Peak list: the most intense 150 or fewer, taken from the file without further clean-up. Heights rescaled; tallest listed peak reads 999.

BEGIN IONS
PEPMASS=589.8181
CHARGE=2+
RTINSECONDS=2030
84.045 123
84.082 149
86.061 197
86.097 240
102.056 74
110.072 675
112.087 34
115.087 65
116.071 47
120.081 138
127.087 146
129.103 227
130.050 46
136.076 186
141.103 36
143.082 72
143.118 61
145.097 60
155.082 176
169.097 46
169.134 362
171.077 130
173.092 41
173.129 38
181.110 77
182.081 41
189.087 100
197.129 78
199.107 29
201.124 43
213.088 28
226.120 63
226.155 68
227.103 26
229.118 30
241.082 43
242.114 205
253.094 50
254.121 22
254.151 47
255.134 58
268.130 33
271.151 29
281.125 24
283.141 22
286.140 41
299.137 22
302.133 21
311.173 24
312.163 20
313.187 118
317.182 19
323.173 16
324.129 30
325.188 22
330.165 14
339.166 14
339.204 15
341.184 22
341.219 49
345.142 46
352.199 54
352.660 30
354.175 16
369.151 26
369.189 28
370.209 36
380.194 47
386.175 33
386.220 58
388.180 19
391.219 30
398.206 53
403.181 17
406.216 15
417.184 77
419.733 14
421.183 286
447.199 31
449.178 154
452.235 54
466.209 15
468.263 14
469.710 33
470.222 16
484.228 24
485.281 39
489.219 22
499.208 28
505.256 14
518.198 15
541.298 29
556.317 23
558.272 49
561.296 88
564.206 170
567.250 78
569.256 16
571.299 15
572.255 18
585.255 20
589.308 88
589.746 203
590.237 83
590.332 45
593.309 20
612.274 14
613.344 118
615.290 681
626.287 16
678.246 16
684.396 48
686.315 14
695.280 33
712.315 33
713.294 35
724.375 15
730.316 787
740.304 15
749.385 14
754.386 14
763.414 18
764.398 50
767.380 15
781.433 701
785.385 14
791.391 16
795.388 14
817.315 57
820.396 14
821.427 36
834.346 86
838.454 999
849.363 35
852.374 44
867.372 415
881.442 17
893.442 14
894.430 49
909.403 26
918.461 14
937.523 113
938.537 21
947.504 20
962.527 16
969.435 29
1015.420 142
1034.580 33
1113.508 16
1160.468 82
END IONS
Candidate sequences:
1. SGPVGPAGAVGPRG, probability 98%
Mods: none | Elemental formula: C50H83N17O16 | Theoretical neutral mass: 1177.6204 Da | Share of listed intensity explained: 25% | Cleavages seen: 9 of 13 | Taxon: Homo sapiens | Observed mass: 1177.622 Da | Stretches of unproven order: S1-G2, P6-A7, G11-P12, R13-G14
Ions assigned: y4 = 386.220; y5 = 485.281; y6 = 556.317; y7 = 613.344; y9 = 781.433; y9++ = 391.219; y10 = 838.454; y10++ = 419.733; y11 = 937.523; y12 = 1034.580; b3 = 242.114; b4 = 341.184; b5 = 398.206; b12 = 947.504; y3-NH3 = 312.163; y4-NH3 = 369.189; y5-NH3 = 468.263; y9-NH3 = 764.398; y10-NH3 = 821.427; b4-H2O = 323.173; b5-H2O = 380.194; a4 = 313.187; a5 = 370.209; internal-GPA = 226.120; internal-GPV = 254.151; internal-GPAG = 283.141; internal-GPVG = 311.173; internal-VGPA = 325.188; immonium R-NH3 = 112.087

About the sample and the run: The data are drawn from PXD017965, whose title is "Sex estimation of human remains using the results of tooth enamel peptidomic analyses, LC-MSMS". Species of origin: Homo sapiens. Sample conditions: material: tooth enamel (archaeological remains). Note that the peptides were measured with no protease digestion. The spectra were recorded on Q Exactive.